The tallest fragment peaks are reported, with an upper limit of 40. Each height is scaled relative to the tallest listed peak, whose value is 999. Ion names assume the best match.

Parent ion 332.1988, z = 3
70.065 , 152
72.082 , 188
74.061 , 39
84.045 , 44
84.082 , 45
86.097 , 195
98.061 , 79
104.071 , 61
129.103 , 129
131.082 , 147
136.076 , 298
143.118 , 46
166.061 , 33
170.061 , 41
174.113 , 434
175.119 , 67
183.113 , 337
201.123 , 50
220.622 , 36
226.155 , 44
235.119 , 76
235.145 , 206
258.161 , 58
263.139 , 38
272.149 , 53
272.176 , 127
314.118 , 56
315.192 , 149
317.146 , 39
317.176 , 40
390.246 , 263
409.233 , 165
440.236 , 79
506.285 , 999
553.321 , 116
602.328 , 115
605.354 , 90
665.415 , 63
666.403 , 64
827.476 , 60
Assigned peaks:
m/z 175.119: y1
m/z 440.236: y3
m/z 220.622: y3²⁺
m/z 553.321: y4
m/z 666.403: y5
m/z 390.246: y6²⁺
m/z 131.082: a2
m/z 84.045: imm(Q-NH3)
m/z 86.097: imm(L/I)
Proposed peptides:
* SAGLILHQR (0.75)
* SQLIIHQR (0.20)

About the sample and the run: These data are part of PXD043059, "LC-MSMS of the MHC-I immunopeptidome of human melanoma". The specimen is from Homo sapiens. Conditions of this sample: extract: MHC class I immunoprecipitated peptides. Protease digestion: not performed. The spectra were recorded on orbitrap.